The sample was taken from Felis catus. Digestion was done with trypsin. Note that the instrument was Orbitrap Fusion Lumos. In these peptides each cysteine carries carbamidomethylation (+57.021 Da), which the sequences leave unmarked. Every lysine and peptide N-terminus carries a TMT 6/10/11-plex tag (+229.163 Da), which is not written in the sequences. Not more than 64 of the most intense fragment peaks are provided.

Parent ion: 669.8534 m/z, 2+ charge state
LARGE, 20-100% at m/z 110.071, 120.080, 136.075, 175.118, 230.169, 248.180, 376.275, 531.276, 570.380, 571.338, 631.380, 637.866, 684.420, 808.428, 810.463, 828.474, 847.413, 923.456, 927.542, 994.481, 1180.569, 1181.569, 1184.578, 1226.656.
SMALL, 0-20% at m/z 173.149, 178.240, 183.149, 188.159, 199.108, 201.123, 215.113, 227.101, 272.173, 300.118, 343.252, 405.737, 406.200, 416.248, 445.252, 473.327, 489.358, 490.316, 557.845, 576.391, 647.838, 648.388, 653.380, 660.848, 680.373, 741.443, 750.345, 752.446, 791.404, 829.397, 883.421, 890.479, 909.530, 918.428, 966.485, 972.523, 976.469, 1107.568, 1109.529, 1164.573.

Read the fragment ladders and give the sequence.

The precursor ion at m/z 669.8534 carries charge 2+, so its neutral mass is 1337.692 Da.

From a start of water plus a proton (19.018), the y ions read from the C-terminal end:
y1 175.118: +156.100 = R
y ion 680.373: +505.255 = an unread stretch
y ion 808.428: +128.055 = Q
y ion 923.456: +115.028 = D
The last y ion falls 415.24 short of MH+, which corresponds to W with the terminal +229.16

Stepping through the b ions from the N-terminus, beginning from a proton (1.007):
b1 416.248: +415.241 = W with the terminal +229.16
b2 531.276: +115.028 = D
b ion 847.413: +316.137 = possibly C(+57.02) + R (order not shown)
b ion 994.481: +147.068 = F
b ion 1107.568: +113.087 = L/I
Final b -> MH+ less water: 213.12 = possibly G + R, or N + V (order not shown)

b 847.413 plus y 680.373 differs from the neutral mass plus two protons by 188.08 = possibly G + M, or S + T (order not shown)
b 1107.568 plus y 175.118 differs from the neutral mass plus two protons by 57.02 = G

Reading, N- to C-terminus: WDQ<188.08>FLGR (unresolved stretches are given as masses). L = Leu or Ile.

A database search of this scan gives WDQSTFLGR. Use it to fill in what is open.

188.08 Da is ST, whose residues add up to 188.080.
Whole peptide: calculated 1337.693 Da, measured 1337.692.

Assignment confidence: 99%
Fragment ions:
- 230.169: tag ion
- 808.428: y7
- 531.276: b2
- 175.118: y1
- 120.080: Imm-F
- 994.481: b6
- 847.413: b5
- 923.456: y8
- 829.397: b5-H2O
- 1107.568: b7
- 976.469: b6-H2O
- 791.404: y7-NH3
- 215.113: y2-NH3
- 966.485: a6
- 416.248: b1
- 660.848: precursor-H2O++
- 680.373: y6